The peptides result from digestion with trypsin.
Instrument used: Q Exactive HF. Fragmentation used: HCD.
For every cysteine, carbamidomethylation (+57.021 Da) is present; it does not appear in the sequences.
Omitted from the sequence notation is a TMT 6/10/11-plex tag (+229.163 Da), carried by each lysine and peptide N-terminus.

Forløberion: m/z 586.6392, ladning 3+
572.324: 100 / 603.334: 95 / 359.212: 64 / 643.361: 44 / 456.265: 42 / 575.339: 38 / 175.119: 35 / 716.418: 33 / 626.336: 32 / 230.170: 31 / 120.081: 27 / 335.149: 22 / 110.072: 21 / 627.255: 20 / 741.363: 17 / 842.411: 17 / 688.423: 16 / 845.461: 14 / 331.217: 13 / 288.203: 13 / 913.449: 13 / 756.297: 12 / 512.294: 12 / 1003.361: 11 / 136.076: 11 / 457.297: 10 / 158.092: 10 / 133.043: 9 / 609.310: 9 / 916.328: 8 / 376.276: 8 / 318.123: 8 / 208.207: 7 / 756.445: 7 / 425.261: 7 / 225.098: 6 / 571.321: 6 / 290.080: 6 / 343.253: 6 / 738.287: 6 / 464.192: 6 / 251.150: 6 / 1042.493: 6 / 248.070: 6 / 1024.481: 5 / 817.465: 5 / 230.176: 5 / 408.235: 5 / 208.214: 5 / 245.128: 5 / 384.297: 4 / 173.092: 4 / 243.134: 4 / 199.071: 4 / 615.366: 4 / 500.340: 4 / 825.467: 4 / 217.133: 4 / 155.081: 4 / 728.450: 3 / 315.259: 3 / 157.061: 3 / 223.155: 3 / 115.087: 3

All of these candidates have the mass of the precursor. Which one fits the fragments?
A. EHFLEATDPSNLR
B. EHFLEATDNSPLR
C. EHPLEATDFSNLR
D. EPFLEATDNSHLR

Answer: D, EPFLEATDNSHLR. The b and y ion matches total 3 for A, 3 for B, 3 for C and 14 for D.

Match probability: 0.99
Annotated peaks:
* 175.119 = y1 +R
* 288.203 = y2 +L
* 425.261 = y3 +H
* 512.294 = y4 +S
* 626.336 = y5 +N
* 741.363 = y6 +D
* 842.411 = y7 +T
* 913.449 = y8 +A
* 1042.493 = y9 +E
* 359.212 = b1 +E
* 456.265 = b2 +P
* 603.334 = b3 +F
* 716.418 = b4 +L
* 845.461 = b5 +E
* 158.092 = y1-NH3
* 408.235 = y3-NH3
* 609.310 = y5-NH3
* 1024.481 = y9-H2O
* 331.217 = a1
* 575.339 = a3
* 688.423 = a4
* 817.465 = a5
* 155.081 = internal AT-H2O
* 173.092 = internal AT
* 217.133 = internal PF-CO
* 223.155 = internal HL-CO
* 225.098 = internal SH
* 243.134 = internal LE
* 245.128 = internal PF
* 251.150 = internal HL
* 110.072 = immonium H
* 120.081 = immonium F
* 230.170 = whole tag
Likely interfering peptide: INDALSCEYECR/3 at m/z 586.94, with y2 335.149, b2 457.297, y3 464.192, b3 572.324, y4 627.255, b4 643.361, y5 756.297, b5 756.445, y6 916.328, y7 1003.361